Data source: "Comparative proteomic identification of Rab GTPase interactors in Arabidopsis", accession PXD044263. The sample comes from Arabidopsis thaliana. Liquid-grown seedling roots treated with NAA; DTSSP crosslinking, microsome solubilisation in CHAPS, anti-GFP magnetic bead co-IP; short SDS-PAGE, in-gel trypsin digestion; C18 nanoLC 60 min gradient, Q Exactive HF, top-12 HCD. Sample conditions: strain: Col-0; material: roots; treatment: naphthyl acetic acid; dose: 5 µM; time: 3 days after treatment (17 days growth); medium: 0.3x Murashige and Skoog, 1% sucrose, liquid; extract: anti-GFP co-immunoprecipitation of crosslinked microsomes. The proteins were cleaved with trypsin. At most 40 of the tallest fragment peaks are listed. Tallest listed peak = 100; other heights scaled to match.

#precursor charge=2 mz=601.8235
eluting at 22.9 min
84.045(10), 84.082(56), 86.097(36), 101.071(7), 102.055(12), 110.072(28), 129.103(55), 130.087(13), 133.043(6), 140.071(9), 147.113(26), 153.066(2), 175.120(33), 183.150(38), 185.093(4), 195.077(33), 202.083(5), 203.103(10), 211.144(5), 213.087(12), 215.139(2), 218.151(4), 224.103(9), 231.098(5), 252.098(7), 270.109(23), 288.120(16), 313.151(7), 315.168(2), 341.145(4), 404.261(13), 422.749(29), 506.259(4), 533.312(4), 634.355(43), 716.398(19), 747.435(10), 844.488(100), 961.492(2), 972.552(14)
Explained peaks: 84.045 -> imm. E-H2O; 84.082 -> imm. K-NH3; 86.097 -> imm. L/I; 102.055 -> a1; 129.103 -> y1-H2O; 130.087 -> y1-NH3; 147.113 -> y1; 183.150 -> internal PI-CO; 203.103 -> a2; 211.144 -> internal PI; 213.087 -> b2-H2O; 215.139 -> internal IT; 231.098 -> b2; 270.109 -> b3-H2O; 288.120 -> b3; 341.145 -> b4-H2O; 404.261 -> y3; 422.749 -> y7^2; 533.312 -> y4; 634.355 -> y5; 747.435 -> y6; 844.488 -> y7; 972.552 -> y9
Putative peptide: ETGAPITETRK
How sure: very strong
Modified residues: none; Theoretical neutral mass: 1201.6303 Da; Precursor error: +1.8 ppm; Intensity explained: 75%; Bond coverage: 8 of 10; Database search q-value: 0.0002; Taxon: Arabidopsis thaliana